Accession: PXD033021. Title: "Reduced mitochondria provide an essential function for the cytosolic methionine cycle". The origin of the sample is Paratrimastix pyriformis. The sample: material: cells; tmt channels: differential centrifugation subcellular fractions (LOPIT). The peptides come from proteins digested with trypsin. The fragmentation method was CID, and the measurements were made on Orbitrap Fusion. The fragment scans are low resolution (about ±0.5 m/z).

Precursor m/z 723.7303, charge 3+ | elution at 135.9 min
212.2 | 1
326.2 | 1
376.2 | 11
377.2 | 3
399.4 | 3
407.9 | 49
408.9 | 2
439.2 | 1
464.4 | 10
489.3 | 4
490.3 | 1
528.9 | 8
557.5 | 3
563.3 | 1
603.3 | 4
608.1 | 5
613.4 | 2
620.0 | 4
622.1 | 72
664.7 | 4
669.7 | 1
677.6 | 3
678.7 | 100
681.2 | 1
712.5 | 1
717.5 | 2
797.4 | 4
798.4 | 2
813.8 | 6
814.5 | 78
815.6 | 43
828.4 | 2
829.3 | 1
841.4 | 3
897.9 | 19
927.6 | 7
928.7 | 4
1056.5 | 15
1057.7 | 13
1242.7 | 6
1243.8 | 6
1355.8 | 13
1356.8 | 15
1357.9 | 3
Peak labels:
- y1, 376.2
- y2, 489.3
- y3, 603.3
- y4, 717.5
- y5, 814.5
- y5++, 407.9
- y7++, 557.5
- y8, 1242.7
- b5, 828.4
- b7, 1056.5
- b7++, 528.9
- b9, 1355.8
- b9++, 678.7
- b12++, 841.4
- b13++, 897.9
- y5-NH3, 797.4
- y6++ or b6++, 464.4
- y8++ or b8++, 622.1
- y1 isotope, 377.2
- y5-NH3 isotope, 798.4
- y5 isotope, 815.6
- b5 isotope, 829.3
Call: (tmt)-NSSYFVEWIPNNIK(tmt)
Est. probability: 0.99
Other possibilities: none
Modified residues: a TMT 6/10/11-plex tag on the N-terminus and a TMT 6/10/11-plex tag on K14 | Elemental formula: C96[13C]8H155N21[15N]2O27 | Mass error: +0.9 ppm | Explained intensity: 84% | Cleavages seen: 8 of 13 | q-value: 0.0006 | Precursor neutral mass: 2168.169 Da